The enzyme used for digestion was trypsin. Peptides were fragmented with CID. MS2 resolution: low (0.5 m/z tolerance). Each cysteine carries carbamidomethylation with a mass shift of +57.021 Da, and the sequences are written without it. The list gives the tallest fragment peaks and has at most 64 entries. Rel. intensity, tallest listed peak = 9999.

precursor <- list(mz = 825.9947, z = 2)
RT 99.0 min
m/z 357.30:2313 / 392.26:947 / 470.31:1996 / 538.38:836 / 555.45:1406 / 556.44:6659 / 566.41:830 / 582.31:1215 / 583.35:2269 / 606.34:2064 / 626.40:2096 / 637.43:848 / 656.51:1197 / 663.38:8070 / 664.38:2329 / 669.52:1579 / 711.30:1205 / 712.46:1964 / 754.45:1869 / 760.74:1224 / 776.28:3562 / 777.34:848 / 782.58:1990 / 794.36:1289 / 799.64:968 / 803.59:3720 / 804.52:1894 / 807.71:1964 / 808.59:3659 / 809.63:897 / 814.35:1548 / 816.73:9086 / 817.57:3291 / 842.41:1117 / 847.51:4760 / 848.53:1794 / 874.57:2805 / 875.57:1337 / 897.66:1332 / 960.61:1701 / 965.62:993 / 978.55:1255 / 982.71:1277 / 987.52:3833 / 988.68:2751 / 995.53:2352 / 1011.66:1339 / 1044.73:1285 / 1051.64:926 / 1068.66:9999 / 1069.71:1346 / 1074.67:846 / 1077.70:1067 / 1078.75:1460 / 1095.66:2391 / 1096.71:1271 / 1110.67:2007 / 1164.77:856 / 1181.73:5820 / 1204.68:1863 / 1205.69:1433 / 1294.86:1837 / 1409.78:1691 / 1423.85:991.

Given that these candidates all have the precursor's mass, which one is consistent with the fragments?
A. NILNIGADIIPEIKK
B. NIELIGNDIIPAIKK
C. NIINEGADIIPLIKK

Answer: B
b and y ions matched to peaks: 2 for A, 17 for B and 4 for C.

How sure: very strong, 99%
Annotated peaks:
ion	m/z
b3	357.30
b4	470.31
y5-H2O	538.38
a5	555.45
y5	556.44
b5-NH3	566.41
b5	583.35
y6	669.52
y13++	712.46
b7	754.45
y7	782.58
precursor-H2O++	816.73
y8	897.66
b9-NH3	965.62
y9	1011.66
y10-NH3	1051.64
y10	1068.66
y10 iso1	1069.71
b10-H2O	1077.70
b10	1095.66
b10 iso1	1096.71
y11-NH3	1164.77
y11	1181.73
y12	1294.86
y13	1423.85